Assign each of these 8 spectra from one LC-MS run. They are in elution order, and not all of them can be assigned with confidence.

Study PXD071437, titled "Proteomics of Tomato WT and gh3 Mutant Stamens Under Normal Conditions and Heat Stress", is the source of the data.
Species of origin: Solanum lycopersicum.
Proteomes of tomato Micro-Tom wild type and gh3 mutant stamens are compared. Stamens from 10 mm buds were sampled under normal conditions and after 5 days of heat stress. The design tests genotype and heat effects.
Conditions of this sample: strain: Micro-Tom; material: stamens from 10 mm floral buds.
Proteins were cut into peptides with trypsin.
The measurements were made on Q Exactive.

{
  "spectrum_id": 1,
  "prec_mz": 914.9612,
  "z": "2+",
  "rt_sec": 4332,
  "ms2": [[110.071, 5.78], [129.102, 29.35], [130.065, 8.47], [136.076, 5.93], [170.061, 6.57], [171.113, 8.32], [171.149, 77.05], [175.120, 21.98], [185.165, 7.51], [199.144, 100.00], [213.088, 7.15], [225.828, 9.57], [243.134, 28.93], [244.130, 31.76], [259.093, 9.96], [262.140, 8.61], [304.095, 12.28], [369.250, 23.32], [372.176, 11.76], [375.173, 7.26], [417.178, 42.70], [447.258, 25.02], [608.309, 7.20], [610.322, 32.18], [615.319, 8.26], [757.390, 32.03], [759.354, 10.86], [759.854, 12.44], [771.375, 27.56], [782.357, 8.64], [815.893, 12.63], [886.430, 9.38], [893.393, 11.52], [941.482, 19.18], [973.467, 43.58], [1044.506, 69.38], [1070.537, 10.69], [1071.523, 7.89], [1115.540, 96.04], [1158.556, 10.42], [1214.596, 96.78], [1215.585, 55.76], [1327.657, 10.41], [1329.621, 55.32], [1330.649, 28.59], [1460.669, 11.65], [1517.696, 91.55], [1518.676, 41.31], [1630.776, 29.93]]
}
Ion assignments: y2 +DK (262.140), y4 +GK (447.258), y5 +Y (610.322), y6 +F (757.390), y7 +E (886.430), y8 +S (973.467), y9 +A (1044.506), y10 +A (1115.540), y11 +V (1214.596), y12 +D (1329.621), y13 +M (1460.669), y14 +G (1517.696), y14(2+) (759.354), y15 +I (1630.776), y15(2+) (815.893), b2 +VV (199.144), b4 +IG (369.250), b6 +MD (615.319), y1-H2O (129.102), y2-H2O (244.130), a2 (171.149), int IG (171.113), int GMD (304.095), int IGMD (417.178), immonium Y (136.076), y14(2+)+i (759.854)
Possible sequences:
1. VVIGMDVAASEFYGKDK	0.99
Order taken from the database: G14-K15, D16-K17

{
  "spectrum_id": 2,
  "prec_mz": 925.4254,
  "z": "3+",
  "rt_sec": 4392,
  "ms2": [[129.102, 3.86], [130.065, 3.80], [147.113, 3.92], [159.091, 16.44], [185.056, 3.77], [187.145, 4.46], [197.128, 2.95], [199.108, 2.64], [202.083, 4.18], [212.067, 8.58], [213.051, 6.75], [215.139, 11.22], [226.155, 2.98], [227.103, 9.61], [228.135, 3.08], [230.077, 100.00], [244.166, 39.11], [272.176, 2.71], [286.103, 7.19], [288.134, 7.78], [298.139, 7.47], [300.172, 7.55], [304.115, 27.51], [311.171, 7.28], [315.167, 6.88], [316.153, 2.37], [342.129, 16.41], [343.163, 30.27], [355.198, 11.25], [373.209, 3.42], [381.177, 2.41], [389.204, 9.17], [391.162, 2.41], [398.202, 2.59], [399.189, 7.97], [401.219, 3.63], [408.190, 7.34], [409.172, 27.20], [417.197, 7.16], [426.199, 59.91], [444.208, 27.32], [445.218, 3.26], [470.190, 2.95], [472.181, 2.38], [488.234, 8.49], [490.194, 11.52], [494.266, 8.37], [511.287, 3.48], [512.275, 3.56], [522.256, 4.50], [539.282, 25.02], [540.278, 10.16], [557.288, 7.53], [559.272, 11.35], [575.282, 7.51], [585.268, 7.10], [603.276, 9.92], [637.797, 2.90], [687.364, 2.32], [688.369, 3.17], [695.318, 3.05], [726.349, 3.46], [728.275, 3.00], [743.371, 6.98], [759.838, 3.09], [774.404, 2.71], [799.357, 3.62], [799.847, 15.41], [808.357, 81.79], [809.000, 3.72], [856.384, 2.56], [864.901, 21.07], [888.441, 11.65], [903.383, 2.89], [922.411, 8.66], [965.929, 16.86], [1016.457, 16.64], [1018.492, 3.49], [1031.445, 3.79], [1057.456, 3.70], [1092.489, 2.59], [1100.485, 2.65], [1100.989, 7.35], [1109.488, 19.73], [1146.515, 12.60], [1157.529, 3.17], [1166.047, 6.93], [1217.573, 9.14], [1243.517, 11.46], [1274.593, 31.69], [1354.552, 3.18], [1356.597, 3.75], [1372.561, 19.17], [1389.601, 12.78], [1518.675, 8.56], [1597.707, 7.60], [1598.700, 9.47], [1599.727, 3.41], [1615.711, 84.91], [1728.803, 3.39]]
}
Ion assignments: y1 +K (147.113), y2 +P (244.166), y3 +E (373.209), y4 +D (488.234), y5 +A (559.272), y6 +K (687.364), y7 +S (774.404), y8 +N (888.441), y10 +EE (1146.515), y11 +A (1217.573), y12 +G (1274.593), y12(2+) (637.797), y13 +D (1389.601), y13(2+) (695.318), y14 +E (1518.675), y14(2+) (759.838), y15 +P (1615.711), y15(2+) (808.357), y16 +L (1728.803), y16(2+) (864.901), y17(2+) +D (922.411), y18(2+) +S (965.929), y19(2+) +T (1016.457), y20(2+) +W (1109.488), y21(2+) +L (1166.047), b2 +DN (230.077), b3 +L (343.163), b4 +T (444.208), b5 +L (557.288), b6 +W (743.371), y1-H2O (129.102), y2-H2O (226.155), y3-H2O (355.198), y13-NH3 (1372.561), y15-H2O (1597.707), y15-NH3 (1598.700), y15-H2O(2+) (799.357), y15-NH3(2+) (799.847), y16-NH3(2+) (856.384), y20-H2O(2+) (1100.485), y20-NH3(2+) (1100.989), y21-NH3(2+) (1157.529), b2-H2O (212.067), b2-NH3 (213.051), b4-H2O (426.199), b5-H2O (539.282), b6-NH3 (726.349), a2 (202.083), a3 (315.167), int LT-CO (187.145), int LT-H2O (197.128), int PE-CO (199.108), int LT (215.139), int PE (227.103), int NL (228.135), int LW-CO (272.176), int TSD-H2O (286.103), int WT (288.134), int LW (300.172), int TSD (304.115), int PED (342.129), int TLW (401.219), int TSDL (417.197), int PEDGA (470.190), int WTSD (490.194), immonium W (159.091)
Possible sequences:
1. DNLTLWTSDLPEDGAEENSKADEPK	0.99
Order taken from the database: D1-N2

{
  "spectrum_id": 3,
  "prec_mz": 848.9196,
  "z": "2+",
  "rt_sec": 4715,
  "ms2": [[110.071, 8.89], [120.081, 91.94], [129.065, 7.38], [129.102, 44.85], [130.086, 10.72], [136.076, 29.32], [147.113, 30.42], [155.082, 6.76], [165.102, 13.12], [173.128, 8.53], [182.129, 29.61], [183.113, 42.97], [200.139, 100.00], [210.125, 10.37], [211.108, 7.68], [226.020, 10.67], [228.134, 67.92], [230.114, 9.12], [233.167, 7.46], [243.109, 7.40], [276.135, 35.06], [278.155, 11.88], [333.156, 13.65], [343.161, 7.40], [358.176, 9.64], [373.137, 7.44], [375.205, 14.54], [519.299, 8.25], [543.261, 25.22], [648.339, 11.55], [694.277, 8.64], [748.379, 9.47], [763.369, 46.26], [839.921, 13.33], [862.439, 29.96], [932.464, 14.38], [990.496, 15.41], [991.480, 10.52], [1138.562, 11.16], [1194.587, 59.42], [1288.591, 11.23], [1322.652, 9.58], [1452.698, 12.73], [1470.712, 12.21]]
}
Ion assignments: y1 +K (147.113), y2 +M (278.155), y4 +QL (519.299), y5 +E (648.339), y6 +D (763.369), y7 +V (862.439), y8 +Q (990.496), y10 +GF (1194.587), y11 +Q (1322.652), b2 +QV (228.134), b3 +F (375.205), y1-H2O (129.102), y1-NH3 (130.086), y12-NH3 (1452.698), b2-H2O (210.125), b2-NH3 (211.108), b3-NH3 (358.176), b5-NH3 (543.261), b11-H2O (1288.591), a2 (200.139), p-H2O(2+) (839.921), int FQ (276.135), int FQG (333.156), int QVD (343.161), int DEQ (373.137), immonium F (120.081)
Possible sequences:
1. QVFQGFQVDEQLMK	0.99
Order taken from the database: Q1-V2, G5-F6, Q11-L12

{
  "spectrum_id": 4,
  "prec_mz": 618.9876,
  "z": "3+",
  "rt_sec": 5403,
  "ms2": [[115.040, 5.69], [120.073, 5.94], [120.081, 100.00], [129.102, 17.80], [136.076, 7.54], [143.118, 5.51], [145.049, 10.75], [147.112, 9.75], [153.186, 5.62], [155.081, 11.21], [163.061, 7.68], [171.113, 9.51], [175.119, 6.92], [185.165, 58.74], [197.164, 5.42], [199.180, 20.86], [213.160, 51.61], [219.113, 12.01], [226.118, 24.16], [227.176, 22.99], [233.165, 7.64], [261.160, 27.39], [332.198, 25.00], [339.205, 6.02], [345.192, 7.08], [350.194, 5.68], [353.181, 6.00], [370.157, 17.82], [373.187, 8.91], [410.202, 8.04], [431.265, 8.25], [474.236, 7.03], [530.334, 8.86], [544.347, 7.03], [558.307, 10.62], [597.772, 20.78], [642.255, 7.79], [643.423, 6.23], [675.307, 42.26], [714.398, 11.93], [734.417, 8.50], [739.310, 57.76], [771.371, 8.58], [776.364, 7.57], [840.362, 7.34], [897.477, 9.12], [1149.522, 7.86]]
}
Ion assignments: y1 +K (147.112), y5 (642.255), y6 +P (739.310), y6(2+) (370.157), y7 +T (840.362), b2 +VI (213.160), b5 +IFA (544.347), b6 +V (643.423), y1-H2O (129.102), y6-CH4SO (675.307), y7-CH4SO (776.364), y11-H2O(2+) (597.772), a2 (185.165), int AV-CO (143.118), int PG (155.081), int AV (171.113), int II-CO (199.180), int FA (219.113), int PGA (226.118), int II (227.176), int IF-CO (233.165), int IF (261.160), int IFA (332.198), int PGAF (373.187), int IFAV (431.265), int PGAFT (474.236), immonium F (120.081)
Possible sequences:
1. VIIFAVPGAFTPTC[+57.0215]SM[+15.9949]K	0.90
Order taken from the database: V1-I2, I3-A5, P7-F10, T13-M16

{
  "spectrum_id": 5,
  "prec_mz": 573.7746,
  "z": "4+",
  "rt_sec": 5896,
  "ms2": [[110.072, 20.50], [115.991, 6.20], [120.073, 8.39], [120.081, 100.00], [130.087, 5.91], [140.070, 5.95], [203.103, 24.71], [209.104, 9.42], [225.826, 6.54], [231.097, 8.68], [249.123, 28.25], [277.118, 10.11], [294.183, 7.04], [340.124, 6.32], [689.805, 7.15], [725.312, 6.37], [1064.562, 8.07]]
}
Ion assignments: y2 +FK (294.183), y8 (1064.562), b2 +FE (277.118), y1-NH3 (130.087), a2 (249.123), int ET-CO (203.103), int AH (209.104), int ET (231.097), immonium H (110.072), immonium F (120.081)
Possible sequences:
1. FETEENNGVAHFLEHMIFK	0.60

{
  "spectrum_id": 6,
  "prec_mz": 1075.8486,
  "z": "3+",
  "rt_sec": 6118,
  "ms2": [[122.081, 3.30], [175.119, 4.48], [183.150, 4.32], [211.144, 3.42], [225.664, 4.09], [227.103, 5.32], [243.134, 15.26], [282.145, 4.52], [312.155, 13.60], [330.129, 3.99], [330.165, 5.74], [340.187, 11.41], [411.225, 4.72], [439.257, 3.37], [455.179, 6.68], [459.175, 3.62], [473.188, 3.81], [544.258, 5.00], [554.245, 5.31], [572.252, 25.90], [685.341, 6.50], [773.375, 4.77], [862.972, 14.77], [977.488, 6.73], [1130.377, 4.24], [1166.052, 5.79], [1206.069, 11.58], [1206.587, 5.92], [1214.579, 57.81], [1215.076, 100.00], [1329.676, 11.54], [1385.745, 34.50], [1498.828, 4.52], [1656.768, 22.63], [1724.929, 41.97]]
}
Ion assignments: y1 +R (175.119), y10 (1329.676), y13 +PDD (1656.768), y19(2+) (1166.052), y20(2+) +P (1214.579), b2 +EL (243.134), b4 +DD (473.188), b5 +V (572.252), b6 +I (685.341), y20-NH3(2+) (1206.069), b4-H2O (455.179), b5-H2O (554.245), a3 (330.165), a5 (544.258), int PPS (282.145), int DDV (330.129), y20(2+)+i (1215.076)
Possible sequences:
1. ELDDVIIPPSPVMYPDDHETWNVQLFR	0.90
Order taken from the database: E1-L2, P9-Y14, P15-D17, H18-F26

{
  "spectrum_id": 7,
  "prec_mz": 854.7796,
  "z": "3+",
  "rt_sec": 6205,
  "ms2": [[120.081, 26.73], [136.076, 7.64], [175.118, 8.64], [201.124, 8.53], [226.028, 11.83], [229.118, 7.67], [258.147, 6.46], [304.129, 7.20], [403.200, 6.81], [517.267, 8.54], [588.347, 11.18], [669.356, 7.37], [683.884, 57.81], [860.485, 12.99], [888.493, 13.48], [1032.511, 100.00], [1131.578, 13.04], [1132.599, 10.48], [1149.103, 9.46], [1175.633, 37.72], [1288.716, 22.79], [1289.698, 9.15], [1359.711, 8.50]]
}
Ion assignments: y5 (588.347), y9 (1032.511), y10 +V (1131.578), y12 +DI (1359.711), b3 +LGS (258.147), b11 (1132.599), int VT (201.124), int EV (229.118), immonium F (120.081)
Possible sequences:
1. LGSEVTVVEFAADIVPTMDGEVRK	0.90
Order taken from the database: L1-S3, E4-A11, D13-I14, P16-D19, G20-K24

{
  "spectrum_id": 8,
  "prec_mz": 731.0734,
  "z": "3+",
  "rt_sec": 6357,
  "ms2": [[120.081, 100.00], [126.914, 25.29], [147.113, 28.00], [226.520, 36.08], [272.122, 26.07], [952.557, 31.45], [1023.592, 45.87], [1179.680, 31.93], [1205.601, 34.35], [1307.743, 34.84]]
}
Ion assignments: y1 +K (147.113), y10 (952.557), y11 +A (1023.592), y13 +GV (1179.680), y15 +GA (1307.743)
Possible sequences:
1. GTDADVIIVGAGVAGAALAHTLAK	0.60